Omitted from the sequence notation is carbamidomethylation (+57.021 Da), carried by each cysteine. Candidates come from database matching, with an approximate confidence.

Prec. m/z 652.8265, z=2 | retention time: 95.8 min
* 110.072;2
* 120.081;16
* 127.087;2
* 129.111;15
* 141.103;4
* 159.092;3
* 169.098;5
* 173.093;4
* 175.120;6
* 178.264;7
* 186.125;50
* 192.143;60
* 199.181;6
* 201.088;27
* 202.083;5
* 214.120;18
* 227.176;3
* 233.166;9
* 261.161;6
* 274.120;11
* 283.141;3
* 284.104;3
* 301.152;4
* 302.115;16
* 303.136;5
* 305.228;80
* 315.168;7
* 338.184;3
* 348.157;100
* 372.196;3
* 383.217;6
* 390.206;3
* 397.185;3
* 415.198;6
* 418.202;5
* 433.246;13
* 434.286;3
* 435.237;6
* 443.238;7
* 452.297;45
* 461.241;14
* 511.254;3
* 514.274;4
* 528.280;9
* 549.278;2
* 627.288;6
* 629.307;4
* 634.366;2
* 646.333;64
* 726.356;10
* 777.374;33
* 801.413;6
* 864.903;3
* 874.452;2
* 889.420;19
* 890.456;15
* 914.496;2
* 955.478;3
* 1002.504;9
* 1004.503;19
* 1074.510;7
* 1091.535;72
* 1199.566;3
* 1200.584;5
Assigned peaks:
m/z 1091.54: y9+
m/z 646.33: y5+
m/z 186.13: a2+
m/z 777.37: y6+
m/z 1004.50: y8+
m/z 214.12: b2+
m/z 890.46: y7+
m/z 528.28: b5+
m/z 315.17: internal SNL
m/z 1074.51: y9-NH3+
m/z 175.12: y1+
m/z 415.20: b4+
m/z 435.24: y3+
m/z 629.31: y5-NH3+
m/z 301.15: b3+
m/z 338.18: y2+
m/z 397.19: b4-H2O+
m/z 511.25: b5-NH3+
m/z 283.14: b3-H2O+
m/z 549.28: y4+
Top candidate: NVSNLMPNPYR 99%
PTMs: none; Calculated mass: 1303.6343 Da; Mass error: +3.2 ppm; Matched intensity: 37%; Neutral mass: 1303.638 Da

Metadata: The sample was sourced from Rhizobium etli CFN 42. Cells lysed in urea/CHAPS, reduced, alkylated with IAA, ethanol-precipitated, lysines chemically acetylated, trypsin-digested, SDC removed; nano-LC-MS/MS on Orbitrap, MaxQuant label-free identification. Sample details: strain: CFN42; material: bacteroids from root nodules; setting: symbiosis with Phaseolus vulgaris; time: 18 days post-inoculation. The protease here was trypsin. MS instrument: LTQ | fragmentation: HCD.